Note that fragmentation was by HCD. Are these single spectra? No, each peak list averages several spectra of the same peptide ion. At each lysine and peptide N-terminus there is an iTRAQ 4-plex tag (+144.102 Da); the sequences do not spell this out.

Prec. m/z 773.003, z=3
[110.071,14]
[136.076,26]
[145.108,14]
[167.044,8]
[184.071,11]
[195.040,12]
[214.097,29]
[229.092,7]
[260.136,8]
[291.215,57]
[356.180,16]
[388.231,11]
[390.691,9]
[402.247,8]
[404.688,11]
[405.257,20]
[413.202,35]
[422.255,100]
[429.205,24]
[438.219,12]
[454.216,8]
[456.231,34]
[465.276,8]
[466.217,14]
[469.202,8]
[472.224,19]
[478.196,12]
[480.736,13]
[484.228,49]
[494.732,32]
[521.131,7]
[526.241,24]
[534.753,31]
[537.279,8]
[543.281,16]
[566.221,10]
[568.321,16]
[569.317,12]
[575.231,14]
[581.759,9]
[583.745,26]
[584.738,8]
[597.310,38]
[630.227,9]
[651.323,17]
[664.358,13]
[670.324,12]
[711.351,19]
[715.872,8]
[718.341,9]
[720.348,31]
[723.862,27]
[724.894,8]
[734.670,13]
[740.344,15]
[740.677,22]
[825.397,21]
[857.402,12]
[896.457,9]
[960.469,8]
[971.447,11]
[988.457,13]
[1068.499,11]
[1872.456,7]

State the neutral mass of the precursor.
Subtract 1.00728 from the m/z and multiply the result by 3: 2315.987 Da.

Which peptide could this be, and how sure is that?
{"DSHLNNYYPNHS[+79.9663]NDMK": "99%"}

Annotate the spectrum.
y2	422.26
y1	291.22
b3	484.23
b4	597.31
b6++	413.20
a3	456.23
b7++	494.73
y8-H3PO4++	534.75
y5-H3PO4	720.35
y8++	583.75
immonium Y	136.08
y6-H3PO4++	429.21
prec-H3PO4+++ iso1	740.68
b6	825.40
b5	711.35
y4	651.32
b5++	356.18
prec-H3PO4+++	740.34
b3-H2O	466.22
whole tag	145.11
immonium H	110.07
y8-NH3++	575.23
b7	988.46
y6++	478.20
y6-H3PO4	857.40
a4	569.32
y8-H3PO4	1068.50
b6-NH3++	404.69
a7	960.47
b1	260.14
y3	537.28
int NN	229.09

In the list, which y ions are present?
y1, y2, y3, y4, y6 and y8.

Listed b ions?
b1, b3, b4, b5, b6 and b7.